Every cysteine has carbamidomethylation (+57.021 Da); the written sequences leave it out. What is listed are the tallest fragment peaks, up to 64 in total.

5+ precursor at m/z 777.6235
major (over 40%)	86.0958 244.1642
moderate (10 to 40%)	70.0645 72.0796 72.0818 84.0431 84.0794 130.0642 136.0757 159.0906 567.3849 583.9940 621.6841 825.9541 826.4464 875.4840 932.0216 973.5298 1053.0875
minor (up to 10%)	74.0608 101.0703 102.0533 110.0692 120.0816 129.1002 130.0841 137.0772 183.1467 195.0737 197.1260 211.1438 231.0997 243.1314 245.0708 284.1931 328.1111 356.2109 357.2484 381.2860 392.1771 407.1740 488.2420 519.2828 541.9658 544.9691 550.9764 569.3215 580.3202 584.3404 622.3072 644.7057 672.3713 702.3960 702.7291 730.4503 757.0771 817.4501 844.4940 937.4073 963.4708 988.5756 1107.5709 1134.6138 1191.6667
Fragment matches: y1^2+ = 74.0608 | y2 = 244.1642 | y3 = 357.2484 | y5 = 567.3849 | y5^2+ = 284.1931 | y6 = 730.4503 | y7 = 844.4940 | y8 = 973.5298 | y9^2+ = 580.3202 | b2 = 197.1260 | b23^3+ = 875.4840 | y1-H2O = 129.1002 | y1-NH3 = 130.0841 | internal-PL-CO = 183.1467 | internal-PL = 211.1438 | internal-LE = 243.1314 | internal-ILEY = 519.2828 | imm. P = 70.0645 | imm. V = 72.0818 | imm. E-H2O = 84.0431 | imm. K-NH3 = 84.0794 | imm. L/I = 86.0958 | imm. Q = 101.0703 | imm. E = 102.0533 | imm. H = 110.0692 | imm. Y = 136.0757 | imm. W = 159.0906 | imm. Y isotope = 137.0772
Proposed sequence: VPVLVHHNKPLAESQVILEYIDETWENYPILPK [highly likely, 90%]
Mods: none
Elemental formula: C182H279N43O51
Monoisotopic mass: 3883.0560 Da
Precursor error: +6.5 ppm
Intensity explained: 65%
Cleavages seen: 10 of 32
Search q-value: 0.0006
Precursor neutral mass: 3883.081 Da

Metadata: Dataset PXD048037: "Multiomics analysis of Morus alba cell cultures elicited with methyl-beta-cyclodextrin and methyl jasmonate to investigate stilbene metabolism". The sample was prepared from Morus alba. The sample: material: suspension culture cells; extract: total protein, phenol extraction, tryptic digest. The protease here was trypsin. Note that the data were acquired on 6550 iFunnel Q-TOF LC/MS with CID fragmentation.